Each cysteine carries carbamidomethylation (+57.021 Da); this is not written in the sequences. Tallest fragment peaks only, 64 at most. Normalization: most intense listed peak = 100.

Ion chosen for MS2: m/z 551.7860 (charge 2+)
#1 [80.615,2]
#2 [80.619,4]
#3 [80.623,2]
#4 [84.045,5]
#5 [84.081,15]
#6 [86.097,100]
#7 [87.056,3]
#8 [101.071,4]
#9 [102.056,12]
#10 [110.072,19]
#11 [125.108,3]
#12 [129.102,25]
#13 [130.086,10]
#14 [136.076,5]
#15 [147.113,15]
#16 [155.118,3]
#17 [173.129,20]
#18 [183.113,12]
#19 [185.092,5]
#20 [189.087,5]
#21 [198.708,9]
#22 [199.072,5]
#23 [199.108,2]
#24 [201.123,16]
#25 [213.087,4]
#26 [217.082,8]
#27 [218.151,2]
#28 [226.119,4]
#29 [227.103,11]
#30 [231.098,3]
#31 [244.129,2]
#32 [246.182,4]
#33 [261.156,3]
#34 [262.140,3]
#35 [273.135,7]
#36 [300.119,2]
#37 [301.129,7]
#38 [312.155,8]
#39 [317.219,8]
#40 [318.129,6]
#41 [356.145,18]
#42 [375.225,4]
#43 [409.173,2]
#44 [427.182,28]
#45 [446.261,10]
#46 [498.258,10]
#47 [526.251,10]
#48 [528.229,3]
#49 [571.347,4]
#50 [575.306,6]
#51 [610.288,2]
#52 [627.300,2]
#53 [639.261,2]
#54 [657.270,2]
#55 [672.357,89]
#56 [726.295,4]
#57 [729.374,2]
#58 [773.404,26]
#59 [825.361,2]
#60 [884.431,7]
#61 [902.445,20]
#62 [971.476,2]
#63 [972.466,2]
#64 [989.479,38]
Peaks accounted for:
- y1 +K, 147.113
- y2 +V, 246.182
- y3 +A, 317.219
- y4 +E, 446.261
- y5 +E, 575.306
- y6 +P, 672.357
- y7 +T, 773.404
- y8 +E, 902.445
- y9 +S, 989.479
- b2 +LS, 201.123
- y1-H2O, 129.102
- y1-NH3, 130.086
- y8-H2O, 884.431
- y9-H2O, 971.476
- b2-H2O, 183.113
- b3-H2O, 312.155
- a2, 173.129
- internal SE-CO, 189.087
- internal SE-H2O, 199.072
- internal TP, 199.108
- internal ET-H2O, 213.087
- internal SE, 217.082
- internal PE, 227.103
- internal ET, 231.098
- internal SET-H2O, 300.119
- internal SET, 318.129
- internal PEE, 356.145
- internal PEEA, 427.182
- internal PEEAV, 526.251
- imm(E-H2O), 84.045
- imm(K-NH3), 84.081
- imm(L/I), 86.097
- imm(E), 102.056
Match: LSETPEEAVK (prob. 0.99)
Mods: none; Elemental formula: C47H79N11O19; Error: +1.9 ppm; Explained intensity: 81%; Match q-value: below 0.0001; From protein: Urocanate hydratase (hutU, A0A0B7GRK8); Order not fixed by the main ion series: none

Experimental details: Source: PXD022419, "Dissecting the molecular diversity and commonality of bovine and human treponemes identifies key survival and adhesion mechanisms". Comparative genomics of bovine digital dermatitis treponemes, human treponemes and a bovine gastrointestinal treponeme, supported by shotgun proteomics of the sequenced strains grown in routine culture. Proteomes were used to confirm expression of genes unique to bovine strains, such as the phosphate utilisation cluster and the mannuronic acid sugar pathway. The sample: organism: Treponema phagedenis; material: cell pellet. For digestion, trypsin was used. Mass spectrometer used: Q Exactive.